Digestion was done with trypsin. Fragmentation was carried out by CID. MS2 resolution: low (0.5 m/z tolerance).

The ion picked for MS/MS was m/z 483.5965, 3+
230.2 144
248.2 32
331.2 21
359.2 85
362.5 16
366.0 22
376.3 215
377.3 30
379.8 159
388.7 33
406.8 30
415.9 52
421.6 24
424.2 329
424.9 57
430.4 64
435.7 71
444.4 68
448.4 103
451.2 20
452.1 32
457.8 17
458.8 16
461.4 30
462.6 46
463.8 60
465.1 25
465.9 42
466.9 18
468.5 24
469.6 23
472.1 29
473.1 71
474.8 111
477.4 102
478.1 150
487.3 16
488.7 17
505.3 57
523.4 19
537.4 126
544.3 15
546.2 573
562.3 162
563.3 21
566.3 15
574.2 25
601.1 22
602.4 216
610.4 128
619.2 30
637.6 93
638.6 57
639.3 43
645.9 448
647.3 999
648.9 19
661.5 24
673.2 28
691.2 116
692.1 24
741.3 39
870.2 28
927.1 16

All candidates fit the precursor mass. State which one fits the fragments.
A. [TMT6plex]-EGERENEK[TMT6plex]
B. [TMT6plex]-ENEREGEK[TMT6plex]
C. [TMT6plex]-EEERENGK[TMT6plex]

The answer is [TMT6plex]-ENEREGEK[TMT6plex], option B. Ion matches (b and y): 8 for A, 13 for B and 6 for C.

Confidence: confident
Interpreted peaks:
  376.3 y1
  505.3 y2
  562.3 y3
  691.2 y4
  424.2 y5(2+)
  546.2 y7(2+)
  359.2 b1
  602.4 b3
  379.8 b4(2+)
  444.4 b5(2+)
  537.4 b7(2+)
  331.2 a1
  574.2 a3
  377.3 y1+i
  563.3 y3+i
  692.1 y4+i